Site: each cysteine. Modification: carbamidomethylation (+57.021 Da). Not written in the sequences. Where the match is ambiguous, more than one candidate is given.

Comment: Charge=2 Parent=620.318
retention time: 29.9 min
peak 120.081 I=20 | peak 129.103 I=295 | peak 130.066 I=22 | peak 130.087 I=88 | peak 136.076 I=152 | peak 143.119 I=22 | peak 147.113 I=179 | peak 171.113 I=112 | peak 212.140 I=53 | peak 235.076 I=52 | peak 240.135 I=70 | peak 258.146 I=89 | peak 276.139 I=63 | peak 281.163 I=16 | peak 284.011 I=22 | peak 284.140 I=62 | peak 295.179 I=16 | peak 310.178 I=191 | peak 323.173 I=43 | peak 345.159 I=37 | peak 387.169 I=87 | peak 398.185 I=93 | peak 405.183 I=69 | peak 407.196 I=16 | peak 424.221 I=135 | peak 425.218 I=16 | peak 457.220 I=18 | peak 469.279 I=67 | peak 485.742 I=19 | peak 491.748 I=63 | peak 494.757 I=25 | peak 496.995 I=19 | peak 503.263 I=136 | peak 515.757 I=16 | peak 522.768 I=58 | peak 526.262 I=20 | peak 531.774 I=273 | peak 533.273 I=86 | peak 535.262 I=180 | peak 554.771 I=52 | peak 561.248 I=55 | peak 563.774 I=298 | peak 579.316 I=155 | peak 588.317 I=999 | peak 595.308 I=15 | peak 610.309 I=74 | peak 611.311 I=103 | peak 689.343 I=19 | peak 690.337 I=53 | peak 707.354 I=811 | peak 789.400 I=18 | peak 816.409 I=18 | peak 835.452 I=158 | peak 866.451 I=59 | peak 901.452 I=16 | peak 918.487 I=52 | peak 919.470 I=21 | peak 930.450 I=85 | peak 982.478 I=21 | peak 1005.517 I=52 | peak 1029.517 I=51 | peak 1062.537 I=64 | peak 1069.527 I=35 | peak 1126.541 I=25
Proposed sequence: LGSM[Oxidation]KPWNYK
Estimated probability: 99%
Mods: oxidation on M4 | Source protein: Glycogenin-2 (GYG2, O15488) | Protein's organism: Homo sapiens | Neutral mass: 1238.621 Da | Residues the ladder does not order: P6-W7
Ion assignments: 129.10 (y1-H2O+) | 130.09 (y1-NH3+) | 136.08 (imm(Y)) | 143.12 (a2+) | 147.11 (y1+) | 171.11 (b2+) | 235.08 (int(SM[Oxidation])) | 240.14 (b3-H2O+) | 258.15 (b3+) | 276.14 (int(M[Oxidation]K)) | 284.14 (int(PW)) | 310.18 (y2+) | 387.17 (b4-H2O+) | 398.19 (int(PWN)) | 405.18 (b4+) | 407.20 (y3-NH3+) | 424.22 (y3+) | 457.22 (b8-NH3++) | 469.28 (b5-CH4SO+) | 491.75 (y7++) | 503.26 (y8-CH4SO++) | 526.26 (y8-H2O++) | 531.77 (y9-CH4SO++) | 533.27 (b5+) | 535.26 (y8++) | 554.77 (y9-H2O++) | 561.25 (int(PWNY)) | 563.77 (y9++) | 588.32 (prec-CH4SO++) | 611.31 (prec-H2O++) | 707.35 (y5+) | 816.41 (b7+) | 835.45 (y6+) | 866.45 (b8-CH4SO+) | 918.49 (y7-CH4SO+) | 930.45 (b8+) | 982.48 (y7+) | 1005.52 (y8-CH4SO+) | 1029.52 (b9-CH4SO+) | 1062.54 (y9-CH4SO+) | 1069.53 (y8+) | 1126.54 (y9+)

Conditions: Derived from Homo sapiens. Fragmentation method: HCD.